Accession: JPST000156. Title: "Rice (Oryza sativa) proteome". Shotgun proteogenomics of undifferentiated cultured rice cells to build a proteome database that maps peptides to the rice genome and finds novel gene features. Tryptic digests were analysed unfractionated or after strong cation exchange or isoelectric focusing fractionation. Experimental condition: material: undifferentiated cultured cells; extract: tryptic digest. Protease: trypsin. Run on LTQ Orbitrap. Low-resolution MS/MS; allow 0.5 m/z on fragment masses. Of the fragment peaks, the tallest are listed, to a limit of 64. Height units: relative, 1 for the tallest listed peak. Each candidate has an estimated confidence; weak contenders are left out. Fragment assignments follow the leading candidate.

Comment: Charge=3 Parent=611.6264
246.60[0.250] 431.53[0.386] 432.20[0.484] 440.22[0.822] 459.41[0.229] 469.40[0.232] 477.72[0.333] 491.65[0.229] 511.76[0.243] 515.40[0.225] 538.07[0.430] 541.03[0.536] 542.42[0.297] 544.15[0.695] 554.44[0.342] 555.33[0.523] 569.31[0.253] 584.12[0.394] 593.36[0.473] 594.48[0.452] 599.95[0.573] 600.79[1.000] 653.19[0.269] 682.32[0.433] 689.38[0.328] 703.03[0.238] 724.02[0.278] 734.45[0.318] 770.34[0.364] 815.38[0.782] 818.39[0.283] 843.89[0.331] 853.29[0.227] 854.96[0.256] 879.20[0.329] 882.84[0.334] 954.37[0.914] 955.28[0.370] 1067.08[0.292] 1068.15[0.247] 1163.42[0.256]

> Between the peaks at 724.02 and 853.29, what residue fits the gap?
The residue mass of glutamate (E) is 129.04, which matches the gap of 129.27.

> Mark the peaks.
{"b8^2": 440.22, "y7^2": 477.72, "y4": 538.07, "b10^2": 555.33, "b6": 653.19, "y5": 724.02, "b13^2": 770.34, "b14^2": 843.89, "y6": 853.29, "b8": 879.20, "y7": 954.37, "y7 13C": 955.28, "y9-NH3": 1163.42}

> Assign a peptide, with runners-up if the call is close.
1. NAHGLC[Carbamidomethyl]ILTEWDEFK [0.99]